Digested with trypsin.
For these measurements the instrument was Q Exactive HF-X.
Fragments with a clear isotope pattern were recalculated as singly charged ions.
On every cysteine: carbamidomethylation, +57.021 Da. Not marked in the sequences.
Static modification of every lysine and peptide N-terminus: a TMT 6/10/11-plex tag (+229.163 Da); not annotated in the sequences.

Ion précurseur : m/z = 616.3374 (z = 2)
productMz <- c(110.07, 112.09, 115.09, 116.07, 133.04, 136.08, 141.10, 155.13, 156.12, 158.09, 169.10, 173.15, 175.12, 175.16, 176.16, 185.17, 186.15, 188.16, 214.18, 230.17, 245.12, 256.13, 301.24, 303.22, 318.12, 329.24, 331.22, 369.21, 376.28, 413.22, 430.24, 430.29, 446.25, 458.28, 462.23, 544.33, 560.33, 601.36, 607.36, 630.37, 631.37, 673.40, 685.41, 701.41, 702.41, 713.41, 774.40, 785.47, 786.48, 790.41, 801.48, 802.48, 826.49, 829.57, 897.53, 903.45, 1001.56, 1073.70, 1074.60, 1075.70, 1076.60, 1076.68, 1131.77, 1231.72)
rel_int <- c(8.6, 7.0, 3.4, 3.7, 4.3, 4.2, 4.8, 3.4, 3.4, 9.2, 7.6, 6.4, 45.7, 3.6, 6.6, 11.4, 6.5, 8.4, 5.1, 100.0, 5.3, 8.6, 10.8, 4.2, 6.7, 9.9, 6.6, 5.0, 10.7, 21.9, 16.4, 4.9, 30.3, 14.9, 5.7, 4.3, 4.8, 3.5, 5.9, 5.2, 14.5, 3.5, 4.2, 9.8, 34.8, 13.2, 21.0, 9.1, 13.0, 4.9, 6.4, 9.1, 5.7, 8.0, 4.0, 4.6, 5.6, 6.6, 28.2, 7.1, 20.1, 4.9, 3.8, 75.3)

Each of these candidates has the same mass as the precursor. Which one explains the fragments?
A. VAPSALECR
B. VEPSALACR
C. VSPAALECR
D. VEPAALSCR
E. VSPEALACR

Best fit: B
Matches (b and y ions) = 4 for A, 8 for B, 4 for C, 6 for D and 6 for E.

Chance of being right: 0.99
What each peak is:
112.09  Imm-R-NH3
133.04  Imm-C(cam)
158.09  y1-NH3
175.12  y1
230.17  cleaved tag
301.24  a1
318.12  y2-NH3
329.24  b1
430.29  a2
458.28  b2
685.41  a5
713.41  b5
774.40  y7
826.49  b6
897.53  b7
903.45  y8